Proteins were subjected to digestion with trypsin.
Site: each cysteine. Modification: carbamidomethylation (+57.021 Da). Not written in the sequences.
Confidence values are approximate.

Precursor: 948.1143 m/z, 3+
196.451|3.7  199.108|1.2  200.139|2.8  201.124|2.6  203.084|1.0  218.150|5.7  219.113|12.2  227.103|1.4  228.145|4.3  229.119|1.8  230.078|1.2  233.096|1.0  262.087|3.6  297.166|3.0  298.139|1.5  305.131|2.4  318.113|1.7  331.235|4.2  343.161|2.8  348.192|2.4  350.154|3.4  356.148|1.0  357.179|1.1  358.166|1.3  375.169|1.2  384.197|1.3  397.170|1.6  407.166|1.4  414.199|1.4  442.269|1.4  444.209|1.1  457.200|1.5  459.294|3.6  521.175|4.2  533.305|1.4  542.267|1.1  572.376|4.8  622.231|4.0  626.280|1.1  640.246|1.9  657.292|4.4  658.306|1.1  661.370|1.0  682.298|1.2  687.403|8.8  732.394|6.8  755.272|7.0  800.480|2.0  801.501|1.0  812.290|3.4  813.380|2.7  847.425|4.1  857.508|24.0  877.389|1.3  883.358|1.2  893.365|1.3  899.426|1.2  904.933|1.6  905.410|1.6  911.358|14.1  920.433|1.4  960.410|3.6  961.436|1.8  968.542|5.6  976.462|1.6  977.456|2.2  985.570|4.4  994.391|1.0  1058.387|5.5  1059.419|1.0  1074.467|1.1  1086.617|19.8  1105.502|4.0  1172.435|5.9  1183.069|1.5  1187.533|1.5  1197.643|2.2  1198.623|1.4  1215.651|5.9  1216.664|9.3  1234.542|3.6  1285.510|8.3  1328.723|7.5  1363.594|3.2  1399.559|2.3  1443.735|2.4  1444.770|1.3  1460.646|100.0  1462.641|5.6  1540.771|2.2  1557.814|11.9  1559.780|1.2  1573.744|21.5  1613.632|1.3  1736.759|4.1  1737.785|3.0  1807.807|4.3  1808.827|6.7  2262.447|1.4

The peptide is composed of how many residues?
It has 25 residues.

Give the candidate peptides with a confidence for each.
FAMEGADSLIAYLPEEEEDAQETKR (0.90)

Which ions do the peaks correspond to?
[(219.113, "b2"), (318.113, "int. MEG"), (348.192, "int. IAY"), (350.154, "b3"), (533.305, "y4"), (661.370, "y5"), (682.298, "y11²⁺"), (732.394, "y6"), (847.425, "y7"), (976.462, "y8"), (1105.502, "y9"), (1234.542, "y10"), (1363.594, "y11"), (1460.646, "y12"), (1573.744, "y13"), (1737.785, "b16"), (1807.807, "y15")]